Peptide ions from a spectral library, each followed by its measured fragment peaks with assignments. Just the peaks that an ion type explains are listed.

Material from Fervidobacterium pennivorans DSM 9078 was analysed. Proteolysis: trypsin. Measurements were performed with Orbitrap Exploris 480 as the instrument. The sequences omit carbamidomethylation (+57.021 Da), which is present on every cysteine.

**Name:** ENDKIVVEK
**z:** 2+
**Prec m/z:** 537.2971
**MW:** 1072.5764
|Product m/z|int|annotation|
|---|---|---|
|129.103|9999|y1-H2O|
|130.087|2756|y1-NH3|
|147.113|4897|y1|
|226.082|946|b2-H2O|
|229.119|632|internal-VE|
|244.129|1373|internal-DK|
|258.146|2385|y2-H2O|
|276.155|2087|y2|
|375.225|1334|y3|
|472.776|556|y8^2|
|473.282|610|y8^2 13C|
|474.295|1388|y4|
|528.292|2507|precursor-H2O^2|
|582.291|1340|b5-H2O|
|587.379|1108|y5|
|600.300|558|b5|
|681.358|1335|b6-H2O|
|699.369|764|b6|
|715.471|600|y6|
|830.502|950|y7|
//
Est. probability: 0.99